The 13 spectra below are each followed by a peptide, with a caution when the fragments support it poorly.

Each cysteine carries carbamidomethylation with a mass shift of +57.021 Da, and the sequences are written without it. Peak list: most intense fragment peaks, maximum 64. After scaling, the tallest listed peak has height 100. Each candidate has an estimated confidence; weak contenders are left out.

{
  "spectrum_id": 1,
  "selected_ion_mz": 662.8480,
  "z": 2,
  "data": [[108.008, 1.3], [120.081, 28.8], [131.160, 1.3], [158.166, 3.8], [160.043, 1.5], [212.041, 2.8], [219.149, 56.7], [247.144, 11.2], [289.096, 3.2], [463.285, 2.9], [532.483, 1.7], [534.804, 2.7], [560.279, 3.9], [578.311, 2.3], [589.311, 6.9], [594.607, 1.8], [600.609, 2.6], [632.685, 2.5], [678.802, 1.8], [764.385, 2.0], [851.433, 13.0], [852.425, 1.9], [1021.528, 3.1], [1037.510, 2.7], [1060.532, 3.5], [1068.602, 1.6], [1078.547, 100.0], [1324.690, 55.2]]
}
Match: VFNKM(ox)ACVLAR
P(correct): 40%
Explained peaks: 120.081 -> immonium F, 219.149 -> a2, 247.144 -> b2, 1078.547 -> y9, 1324.690 -> precursor

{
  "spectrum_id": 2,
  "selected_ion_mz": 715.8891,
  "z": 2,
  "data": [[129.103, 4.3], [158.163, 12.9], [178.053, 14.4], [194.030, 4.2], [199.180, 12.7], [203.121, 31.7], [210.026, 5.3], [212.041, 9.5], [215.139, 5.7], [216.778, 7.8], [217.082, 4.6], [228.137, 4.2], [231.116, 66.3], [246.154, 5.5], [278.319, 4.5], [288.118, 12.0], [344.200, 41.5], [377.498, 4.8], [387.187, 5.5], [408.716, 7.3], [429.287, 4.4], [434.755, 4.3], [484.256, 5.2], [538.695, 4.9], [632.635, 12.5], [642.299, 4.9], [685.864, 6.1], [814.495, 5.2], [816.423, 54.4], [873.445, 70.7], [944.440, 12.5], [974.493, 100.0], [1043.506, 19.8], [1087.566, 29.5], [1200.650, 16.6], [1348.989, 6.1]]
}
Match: MVIITGPPEAQFK
P(correct): 90%
PTMs: none; Precursor mass error: -0.2 ppm; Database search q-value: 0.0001
Explained peaks: 129.103 -> y1-H2O, 203.121 -> a2, 215.139 -> IT internal, 231.116 -> b2, 344.200 -> b3, 408.716 -> y7(2+), 816.423 -> y7, 873.445 -> y8, 974.493 -> y9, 1087.566 -> y10, 1200.650 -> y11

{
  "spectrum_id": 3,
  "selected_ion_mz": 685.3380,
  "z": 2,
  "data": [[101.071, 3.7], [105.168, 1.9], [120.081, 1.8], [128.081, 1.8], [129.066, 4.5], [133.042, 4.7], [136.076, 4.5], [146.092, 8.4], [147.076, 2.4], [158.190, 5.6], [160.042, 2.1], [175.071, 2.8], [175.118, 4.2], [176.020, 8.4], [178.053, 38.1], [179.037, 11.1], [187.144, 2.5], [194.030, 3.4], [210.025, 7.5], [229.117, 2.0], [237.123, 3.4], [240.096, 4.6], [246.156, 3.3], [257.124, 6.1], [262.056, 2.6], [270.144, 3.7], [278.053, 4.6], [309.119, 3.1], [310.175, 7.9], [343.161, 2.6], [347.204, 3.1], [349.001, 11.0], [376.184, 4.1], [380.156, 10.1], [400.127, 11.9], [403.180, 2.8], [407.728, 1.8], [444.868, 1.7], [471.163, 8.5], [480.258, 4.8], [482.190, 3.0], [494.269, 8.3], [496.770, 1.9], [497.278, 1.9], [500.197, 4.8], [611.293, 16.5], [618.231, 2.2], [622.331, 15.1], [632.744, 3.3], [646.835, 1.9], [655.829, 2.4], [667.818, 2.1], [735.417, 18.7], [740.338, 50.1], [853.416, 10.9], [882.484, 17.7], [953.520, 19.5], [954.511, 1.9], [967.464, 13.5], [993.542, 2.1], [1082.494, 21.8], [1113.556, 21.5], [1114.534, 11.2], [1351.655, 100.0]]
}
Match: QQCAFIQFATR
P(correct): 99%
PTMs: only the fixed ones; Precursor mass error: +0.4 ppm; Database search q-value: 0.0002; Source protein: Pre-mRNA-splicing factor RBM22 (RBM22, Q9NW64); Position in protein: 267-277
Explained peaks: 101.071 -> a1, 120.081 -> immonium F, 133.042 -> immonium C(cam), 175.118 -> y1, 240.096 -> b2-NH3, 257.124 -> b2, 347.204 -> y3, 400.127 -> b3-NH3, 471.163 -> b4-NH3, 494.269 -> y4, 618.231 -> b5-NH3, 622.331 -> y5, 735.417 -> y6, 882.484 -> y7, 953.520 -> y8, 1113.556 -> y9

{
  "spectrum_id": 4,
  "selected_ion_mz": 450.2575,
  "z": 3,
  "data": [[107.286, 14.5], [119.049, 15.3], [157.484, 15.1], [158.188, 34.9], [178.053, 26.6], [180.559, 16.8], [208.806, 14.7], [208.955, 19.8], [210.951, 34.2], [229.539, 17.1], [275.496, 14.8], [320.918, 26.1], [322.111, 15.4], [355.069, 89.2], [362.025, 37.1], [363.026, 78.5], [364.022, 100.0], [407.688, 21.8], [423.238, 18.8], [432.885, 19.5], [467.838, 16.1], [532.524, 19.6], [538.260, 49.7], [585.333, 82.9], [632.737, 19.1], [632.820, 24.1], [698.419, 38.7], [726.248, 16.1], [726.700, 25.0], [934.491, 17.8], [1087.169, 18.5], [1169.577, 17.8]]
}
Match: TRIDVLLDTFR
P(correct): 90%
PTMs: none; Precursor mass error: -0.3 ppm; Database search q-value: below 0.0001; Source protein: Activating signal cointegrator 1 complex subunit 1 (ASCC1, Q8N9N2); Position in protein: 146-156
Explained peaks: 423.238 -> y3, 538.260 -> y4, 585.333 -> b5, 698.419 -> b6

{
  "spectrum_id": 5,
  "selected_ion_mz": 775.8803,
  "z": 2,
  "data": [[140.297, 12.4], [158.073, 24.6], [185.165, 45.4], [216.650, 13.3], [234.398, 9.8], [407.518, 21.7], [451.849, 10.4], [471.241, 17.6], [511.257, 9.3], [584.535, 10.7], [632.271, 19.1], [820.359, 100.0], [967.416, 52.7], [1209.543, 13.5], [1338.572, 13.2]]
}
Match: IVEELFGCGDVNAK
P(correct): 90%
PTMs: only the fixed ones; Precursor mass error: +0.9 ppm; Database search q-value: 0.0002; Source protein: KN motif and ankyrin repeat domain-containing protein 1 (KANK1, Q14678); Position in protein: 1216-1229
Explained peaks: 185.165 -> a2, 471.241 -> b4, 820.359 -> y8, 967.416 -> y9, 1209.543 -> y11

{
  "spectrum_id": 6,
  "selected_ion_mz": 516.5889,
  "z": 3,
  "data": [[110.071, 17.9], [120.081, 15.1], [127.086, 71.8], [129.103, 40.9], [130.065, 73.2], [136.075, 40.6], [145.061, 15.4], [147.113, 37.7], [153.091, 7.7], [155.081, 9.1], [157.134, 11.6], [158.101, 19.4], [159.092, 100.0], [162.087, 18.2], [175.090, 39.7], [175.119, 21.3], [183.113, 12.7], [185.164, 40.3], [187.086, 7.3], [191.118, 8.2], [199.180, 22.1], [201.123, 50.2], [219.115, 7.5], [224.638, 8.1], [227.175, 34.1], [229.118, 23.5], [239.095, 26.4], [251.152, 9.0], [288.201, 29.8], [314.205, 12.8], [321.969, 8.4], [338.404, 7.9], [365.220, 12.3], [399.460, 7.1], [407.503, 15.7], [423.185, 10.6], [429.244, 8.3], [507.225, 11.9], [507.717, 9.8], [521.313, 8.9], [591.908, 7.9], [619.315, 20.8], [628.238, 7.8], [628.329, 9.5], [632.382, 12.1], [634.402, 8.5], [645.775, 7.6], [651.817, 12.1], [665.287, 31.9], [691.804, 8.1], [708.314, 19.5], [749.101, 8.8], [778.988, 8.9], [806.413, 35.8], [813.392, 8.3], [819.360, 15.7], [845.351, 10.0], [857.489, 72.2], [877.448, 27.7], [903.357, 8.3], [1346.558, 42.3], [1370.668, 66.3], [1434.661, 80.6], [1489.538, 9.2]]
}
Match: LDEWM(ox)PTKENLR
P(correct): 90%
PTMs: oxidation on M5; Precursor mass error: -0.1 ppm; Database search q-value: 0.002; Source protein: Large ribosomal subunit protein mL39 (MRPL39, Q9NYK5); Position in protein: 189-200
Explained peaks: 159.092 -> immonium W, 175.119 -> y1, 201.123 -> a2, 229.118 -> b2, 288.201 -> y2, 429.244 -> y7(2+), 651.817 -> y10-NH3(2+), 857.489 -> y7, 1370.668 -> y11-CH4SO, 1434.661 -> y11

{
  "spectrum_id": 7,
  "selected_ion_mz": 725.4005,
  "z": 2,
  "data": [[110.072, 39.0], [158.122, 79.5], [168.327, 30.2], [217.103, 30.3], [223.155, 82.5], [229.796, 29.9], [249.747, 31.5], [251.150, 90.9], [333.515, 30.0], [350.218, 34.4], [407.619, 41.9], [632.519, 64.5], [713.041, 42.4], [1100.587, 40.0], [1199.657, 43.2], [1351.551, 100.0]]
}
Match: HLVSPEALDLLDK
P(correct): 60%
Explained peaks: 110.072 -> immonium H, 223.155 -> a2, 251.150 -> b2, 350.218 -> b3, 1100.587 -> y10, 1199.657 -> y11

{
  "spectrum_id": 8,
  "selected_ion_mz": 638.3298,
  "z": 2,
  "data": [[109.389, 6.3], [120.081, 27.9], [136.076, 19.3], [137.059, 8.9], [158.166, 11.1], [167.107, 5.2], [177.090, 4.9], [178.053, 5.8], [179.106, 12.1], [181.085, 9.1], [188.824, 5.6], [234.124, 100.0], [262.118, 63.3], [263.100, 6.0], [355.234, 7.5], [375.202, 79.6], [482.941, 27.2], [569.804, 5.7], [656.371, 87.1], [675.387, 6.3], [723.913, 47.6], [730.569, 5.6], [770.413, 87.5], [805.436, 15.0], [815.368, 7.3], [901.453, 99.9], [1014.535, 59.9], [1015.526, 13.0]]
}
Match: NFLMNPQNGLK
P(correct): 90%
PTMs: none; Precursor mass error: +0.7 ppm; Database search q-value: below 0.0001; Source protein: Ubiquitin-like domain-containing CTD phosphatase 1 (UBLCP1, Q8WVY7); Position in protein: 257-267
Explained peaks: 120.081 -> immonium F, 234.124 -> a2, 262.118 -> b2, 375.202 -> b3, 656.371 -> y6, 770.413 -> y7, 901.453 -> y8, 1014.535 -> y9

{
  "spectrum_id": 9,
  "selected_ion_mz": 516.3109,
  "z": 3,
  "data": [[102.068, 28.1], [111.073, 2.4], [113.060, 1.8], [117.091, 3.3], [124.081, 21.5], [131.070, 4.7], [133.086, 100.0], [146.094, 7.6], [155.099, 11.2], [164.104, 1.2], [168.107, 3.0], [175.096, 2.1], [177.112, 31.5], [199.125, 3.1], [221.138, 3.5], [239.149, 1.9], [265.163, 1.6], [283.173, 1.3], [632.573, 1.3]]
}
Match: (pyro)-QLLARLDARPLAAR
P(correct): 60%
Explained peaks: 283.173 -> b5(2+)

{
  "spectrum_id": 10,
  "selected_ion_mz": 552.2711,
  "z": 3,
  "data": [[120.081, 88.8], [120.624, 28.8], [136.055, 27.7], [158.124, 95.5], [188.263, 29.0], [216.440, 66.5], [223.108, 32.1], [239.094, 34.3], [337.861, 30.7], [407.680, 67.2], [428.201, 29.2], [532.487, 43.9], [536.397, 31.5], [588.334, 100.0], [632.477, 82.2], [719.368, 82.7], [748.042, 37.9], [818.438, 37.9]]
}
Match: SYESQIEVMAAEVAK
P(correct): 60%
Explained peaks: 223.108 -> a2, 588.334 -> y6, 719.368 -> y7, 818.438 -> y8

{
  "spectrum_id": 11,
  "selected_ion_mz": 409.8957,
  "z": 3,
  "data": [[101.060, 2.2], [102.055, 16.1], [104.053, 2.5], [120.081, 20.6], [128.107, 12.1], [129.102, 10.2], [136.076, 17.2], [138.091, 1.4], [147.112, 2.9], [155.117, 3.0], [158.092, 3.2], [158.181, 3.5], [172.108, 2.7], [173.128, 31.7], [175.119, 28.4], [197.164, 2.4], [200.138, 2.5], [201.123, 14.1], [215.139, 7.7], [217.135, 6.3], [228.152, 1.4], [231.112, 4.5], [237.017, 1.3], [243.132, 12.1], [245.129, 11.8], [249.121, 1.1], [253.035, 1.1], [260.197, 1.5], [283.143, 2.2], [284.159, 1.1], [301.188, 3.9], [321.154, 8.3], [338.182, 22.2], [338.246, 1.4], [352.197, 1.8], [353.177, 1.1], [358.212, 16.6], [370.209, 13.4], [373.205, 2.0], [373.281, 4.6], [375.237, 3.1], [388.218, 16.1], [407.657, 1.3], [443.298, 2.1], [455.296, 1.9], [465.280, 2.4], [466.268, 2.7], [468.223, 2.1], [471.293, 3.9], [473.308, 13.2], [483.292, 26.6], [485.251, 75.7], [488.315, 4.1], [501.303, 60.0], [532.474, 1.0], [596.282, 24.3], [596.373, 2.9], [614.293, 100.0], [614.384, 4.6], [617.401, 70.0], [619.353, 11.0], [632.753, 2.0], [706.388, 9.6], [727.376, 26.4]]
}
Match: KATSILEFYR
P(correct): 99%
PTMs: none; Precursor mass error: -0.5 ppm; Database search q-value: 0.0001; Source protein: Large ribosomal subunit protein uL3m (MRPL3, P09001); Position in protein: 157-166
Explained peaks: 102.055 -> immonium E, 120.081 -> immonium F, 136.076 -> immonium Y, 158.092 -> y1-NH3, 173.128 -> SI-CO internal, 175.119 -> y1, 200.138 -> b2, 201.123 -> SI internal, 243.132 -> y3(2+), 284.159 -> b3-NH3, 301.188 -> b3, 321.154 -> y2-NH3, 338.182 -> y2, 370.209 -> b4-H2O, 373.205 -> ATSI internal, 388.218 -> b4, 468.223 -> y3-NH3, 473.308 -> a5, 483.292 -> b5-H2O, 485.251 -> y3, 501.303 -> b5, 596.282 -> y4-H2O, 596.373 -> b6-H2O, 614.293 -> y4, 614.384 -> b6, 727.376 -> y5

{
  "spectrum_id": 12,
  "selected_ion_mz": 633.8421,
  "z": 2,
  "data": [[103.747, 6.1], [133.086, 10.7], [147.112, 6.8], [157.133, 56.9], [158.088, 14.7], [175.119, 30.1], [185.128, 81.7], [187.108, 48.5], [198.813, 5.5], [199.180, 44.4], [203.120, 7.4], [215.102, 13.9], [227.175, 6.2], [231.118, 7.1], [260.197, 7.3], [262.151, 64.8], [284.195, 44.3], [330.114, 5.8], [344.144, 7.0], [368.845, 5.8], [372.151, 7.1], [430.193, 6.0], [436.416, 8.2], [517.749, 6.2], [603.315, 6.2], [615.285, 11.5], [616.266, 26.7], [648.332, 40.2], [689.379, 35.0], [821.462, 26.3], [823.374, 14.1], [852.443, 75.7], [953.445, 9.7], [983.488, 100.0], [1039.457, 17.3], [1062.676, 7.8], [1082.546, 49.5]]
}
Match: ALVMYSNLDLK
P(correct): 99%
PTMs: none; Precursor mass error: +0.5 ppm; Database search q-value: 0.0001; Source protein: Pseudouridylate synthase TRUB2, mitochondrial (TRUB2, O95900); Position in protein: 175-185
Explained peaks: 147.112 -> y1, 157.133 -> a2, 185.128 -> b2, 260.197 -> y2, 284.195 -> b3, 430.193 -> SNLD internal, 689.379 -> y6, 852.443 -> y7, 983.488 -> y8, 1082.546 -> y9

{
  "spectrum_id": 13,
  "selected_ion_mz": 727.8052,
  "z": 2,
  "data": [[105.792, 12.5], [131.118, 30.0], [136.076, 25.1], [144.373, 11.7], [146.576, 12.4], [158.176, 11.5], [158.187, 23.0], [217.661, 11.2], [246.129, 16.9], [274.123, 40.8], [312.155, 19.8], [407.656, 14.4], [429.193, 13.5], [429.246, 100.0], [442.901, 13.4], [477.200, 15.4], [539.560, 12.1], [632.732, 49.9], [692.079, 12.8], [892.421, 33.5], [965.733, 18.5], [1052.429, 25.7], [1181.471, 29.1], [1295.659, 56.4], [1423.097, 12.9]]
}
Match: LCECSFNDPNAK
P(correct): 90%
PTMs: only the fixed ones; Precursor mass error: -0.5 ppm; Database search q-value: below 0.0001; Source protein: Zinc finger RNA-binding protein (ZFR, Q96KR1); Position in protein: 586-597
Explained peaks: 246.129 -> a2, 274.123 -> b2, 429.246 -> y4, 892.421 -> y8, 1052.429 -> y9, 1181.471 -> y10

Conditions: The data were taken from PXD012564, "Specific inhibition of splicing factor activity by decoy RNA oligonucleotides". Sample: Homo sapiens. The digestion used trypsin. Which instrument? Q Exactive. Processing: isotope clusters collapsed and converted to charge 1; other peaks left as measured.